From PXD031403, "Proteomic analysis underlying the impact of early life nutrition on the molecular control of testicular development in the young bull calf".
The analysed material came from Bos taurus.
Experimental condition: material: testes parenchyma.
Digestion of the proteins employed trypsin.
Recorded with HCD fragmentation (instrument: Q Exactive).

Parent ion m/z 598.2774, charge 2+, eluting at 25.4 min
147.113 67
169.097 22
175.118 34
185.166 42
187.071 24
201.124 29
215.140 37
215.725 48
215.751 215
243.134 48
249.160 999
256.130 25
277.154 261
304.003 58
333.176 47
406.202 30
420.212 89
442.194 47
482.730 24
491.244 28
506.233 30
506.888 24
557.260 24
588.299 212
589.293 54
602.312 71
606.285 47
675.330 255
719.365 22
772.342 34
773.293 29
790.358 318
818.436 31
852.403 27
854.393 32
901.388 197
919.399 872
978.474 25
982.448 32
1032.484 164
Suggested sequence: YLEDSPASGEK, probability 99%
Mods: none; Elemental formula: C51H78N12O21; Calculated monoisotopic mass: 1194.5404 Da; Precursor mass error: -0.2 ppm; Bonds covered: 9 of 10; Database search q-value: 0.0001; Taxon: Bos taurus; Observed mass: 1194.540 Da; Order not fixed by the main ion series: G9-E10
Fragment ions: 147.113: y1, 333.176: y3, 420.212: y4, 491.244: y5, 588.299: y6, 675.330: y7, 790.358: y8, 919.399: y9, 1032.484: y10, 277.154: b2, 406.202: b3, 772.342: y8-H2O, 901.388: y9-H2O, 249.160: a2, 169.097: int(PA), 187.071: int(GE), 215.140: int(LE-CO), 243.134: int(LE), 256.130: int(SPA), 442.194: int(PASGE)